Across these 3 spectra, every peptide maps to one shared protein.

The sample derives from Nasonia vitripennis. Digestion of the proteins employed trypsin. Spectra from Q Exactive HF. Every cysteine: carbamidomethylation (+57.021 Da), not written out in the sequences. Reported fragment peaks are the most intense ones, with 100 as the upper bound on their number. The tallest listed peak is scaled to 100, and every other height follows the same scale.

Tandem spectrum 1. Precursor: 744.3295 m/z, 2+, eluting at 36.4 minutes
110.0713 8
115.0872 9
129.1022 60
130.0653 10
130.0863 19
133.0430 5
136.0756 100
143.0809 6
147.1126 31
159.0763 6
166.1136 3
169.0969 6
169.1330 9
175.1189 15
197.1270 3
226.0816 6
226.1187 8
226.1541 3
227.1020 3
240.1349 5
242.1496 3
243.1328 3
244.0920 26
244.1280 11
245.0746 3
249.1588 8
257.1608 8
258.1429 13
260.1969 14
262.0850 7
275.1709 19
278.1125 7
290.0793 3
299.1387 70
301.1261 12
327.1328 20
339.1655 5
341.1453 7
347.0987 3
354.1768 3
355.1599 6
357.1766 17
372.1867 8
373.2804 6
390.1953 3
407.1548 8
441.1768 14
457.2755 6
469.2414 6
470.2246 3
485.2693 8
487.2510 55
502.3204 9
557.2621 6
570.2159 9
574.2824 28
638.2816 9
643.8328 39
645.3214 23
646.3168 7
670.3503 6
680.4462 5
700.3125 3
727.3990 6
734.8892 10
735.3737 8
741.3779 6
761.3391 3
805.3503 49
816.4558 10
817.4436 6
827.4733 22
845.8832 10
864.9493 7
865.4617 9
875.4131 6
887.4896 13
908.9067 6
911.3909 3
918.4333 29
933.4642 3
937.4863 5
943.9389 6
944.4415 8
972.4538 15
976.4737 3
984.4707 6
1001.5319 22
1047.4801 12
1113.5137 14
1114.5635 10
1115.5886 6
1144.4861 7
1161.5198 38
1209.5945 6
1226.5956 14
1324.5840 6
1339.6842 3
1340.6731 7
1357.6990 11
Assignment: YYNELCASPDQK, probability 99%
Assignments:
136.0756 → immonium Y
299.1387 → a2
129.1022 → y1-H2O
487.2510 → y4
805.3503 → y7
1161.5198 → y10
147.1126 → y1
918.4333 → y8
574.2824 → y5
244.0920 → internal-NE
645.3214 → y6
327.1328 → b2
275.1709 → y2
130.0863 → y1-NH3
357.1766 → internal-NEL
441.1768 → b3
258.1429 → y2-NH3
1047.4801 → y9
570.2159 → b4
407.1548 → internal-YNE
257.1608 → y2-H2O
372.1867 → y3-H2O
341.1453 → internal-PDQ
1144.4861 → y10-NH3
278.1125 → internal-YN
469.2414 → y4-H2O
1324.5840 → y11
159.0763 → internal-AS
226.0816 → internal-NE-H2O
339.1655 → internal-NEL-H2O
133.0430 → immonium C(cam)
470.2246 → y4-NH3
390.1953 → y3
243.1328 → internal-EL
Apparently also in the isolation window: KDQINAAQDELIK, 2+, precursor 743.40. Ions: b2 244.1280, y2 260.1969, y3 373.2804, b4 485.2693, y4 502.3204, b6 670.3503, b9 984.4707, y9 1001.5319, b10 1113.5137, b11 1226.5956, b12 1339.6842, y12 1357.6990

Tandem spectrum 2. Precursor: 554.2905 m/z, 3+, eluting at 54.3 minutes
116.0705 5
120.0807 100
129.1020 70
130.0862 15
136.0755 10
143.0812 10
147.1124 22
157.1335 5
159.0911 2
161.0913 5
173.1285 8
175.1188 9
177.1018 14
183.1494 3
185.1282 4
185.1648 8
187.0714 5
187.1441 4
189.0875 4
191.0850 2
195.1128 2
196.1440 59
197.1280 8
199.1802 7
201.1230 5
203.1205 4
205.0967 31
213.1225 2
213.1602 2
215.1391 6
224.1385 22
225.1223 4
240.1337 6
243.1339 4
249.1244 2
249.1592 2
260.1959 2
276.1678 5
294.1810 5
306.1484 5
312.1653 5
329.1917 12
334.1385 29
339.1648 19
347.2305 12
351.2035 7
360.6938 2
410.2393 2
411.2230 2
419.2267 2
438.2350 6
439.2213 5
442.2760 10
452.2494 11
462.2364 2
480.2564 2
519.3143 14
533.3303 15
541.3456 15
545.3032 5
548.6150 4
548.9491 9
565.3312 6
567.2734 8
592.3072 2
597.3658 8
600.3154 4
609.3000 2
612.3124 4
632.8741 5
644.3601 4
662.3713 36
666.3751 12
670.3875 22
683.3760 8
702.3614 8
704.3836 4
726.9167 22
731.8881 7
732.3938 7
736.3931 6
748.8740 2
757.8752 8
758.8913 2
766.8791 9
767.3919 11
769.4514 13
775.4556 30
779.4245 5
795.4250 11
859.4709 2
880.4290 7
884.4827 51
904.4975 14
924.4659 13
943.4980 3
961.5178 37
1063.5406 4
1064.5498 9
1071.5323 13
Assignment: KEGFKFEETLTGFK, probability 99%
Assignments:
120.0807 → immonium F
129.1020 → y1-H2O
147.1124 → y1
130.0862 → y1-NH3
924.4659 → y8
1071.5323 → y9
666.3751 → y6
795.4250 → y7
452.2494 → y4
766.8791 → y13 2+
757.8752 → b13 2+
702.3614 → y12 2+
351.2035 → y3
565.3312 → y5
240.1337 → b2-H2O
294.1810 → y2
276.1678 → y2-H2O
548.6150 → parent-NH3 3+
600.3154 → y10 2+
462.2364 → b4
419.2267 → internal-LTGF
480.2564 → internal-GFKF
360.6938 → b6-NH3 2+
748.8740 → b13-H2O 2+
Apparently also in the isolation window: FGEIESVSIK, 2+, precursor 554.80. Ions: b2 205.0967, y2 260.1959, b3 334.1385, y3 347.2305, y5 533.3303, y6 662.3713, y7 775.4556, y8 904.4975, y9 961.5178

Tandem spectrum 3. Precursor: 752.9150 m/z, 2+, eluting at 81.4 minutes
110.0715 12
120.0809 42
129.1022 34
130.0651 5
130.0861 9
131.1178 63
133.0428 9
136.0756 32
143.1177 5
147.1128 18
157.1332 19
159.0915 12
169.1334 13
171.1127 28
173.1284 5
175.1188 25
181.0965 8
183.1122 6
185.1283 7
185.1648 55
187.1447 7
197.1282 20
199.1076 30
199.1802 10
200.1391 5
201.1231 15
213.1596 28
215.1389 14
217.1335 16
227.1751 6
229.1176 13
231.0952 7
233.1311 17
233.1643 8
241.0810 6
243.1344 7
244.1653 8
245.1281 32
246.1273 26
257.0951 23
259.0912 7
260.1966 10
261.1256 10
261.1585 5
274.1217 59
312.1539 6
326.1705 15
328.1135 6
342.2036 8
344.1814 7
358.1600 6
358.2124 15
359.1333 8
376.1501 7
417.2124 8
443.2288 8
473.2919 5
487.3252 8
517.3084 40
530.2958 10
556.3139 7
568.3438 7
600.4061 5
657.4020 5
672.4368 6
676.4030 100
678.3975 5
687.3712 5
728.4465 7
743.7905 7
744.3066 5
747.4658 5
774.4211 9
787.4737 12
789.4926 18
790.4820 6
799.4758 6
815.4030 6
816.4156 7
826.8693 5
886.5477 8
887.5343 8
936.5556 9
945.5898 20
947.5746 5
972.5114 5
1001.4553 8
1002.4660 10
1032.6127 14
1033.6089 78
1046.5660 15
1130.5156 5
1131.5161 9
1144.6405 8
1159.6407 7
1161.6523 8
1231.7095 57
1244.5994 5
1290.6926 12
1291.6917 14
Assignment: LCPTPFIPYGVLK, probability 99%
Assignments:
676.4030 → y6
1033.6089 → y9
274.1217 → b2
1231.7095 → y11
120.0809 → immonium F
517.3084 → y9 2+
129.1022 → y1-H2O
136.0756 → immonium Y
246.1273 → a2
147.1128 → y1
789.4926 → y7
358.2124 → internal-PFI
530.2958 → internal-PYGVL
260.1966 → y2
133.0428 → immonium C(cam)
130.0861 → y1-NH3
936.5556 → y8
417.2124 → internal-PYGV
443.2288 → internal-PTPF
556.3139 → internal-PTPFI
687.3712 → y12-H2O 2+

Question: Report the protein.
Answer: Phosphoglucomutase-2 (100117450, A0A7M7LLI5).

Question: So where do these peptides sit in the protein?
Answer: LCPTPFIPYGVLK (133-145), KEGFKFEETLTGFK (380-393), YYNELCASPDQK (561-572).

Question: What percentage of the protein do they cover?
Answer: 6% of the sequence (39 out of 605 residues).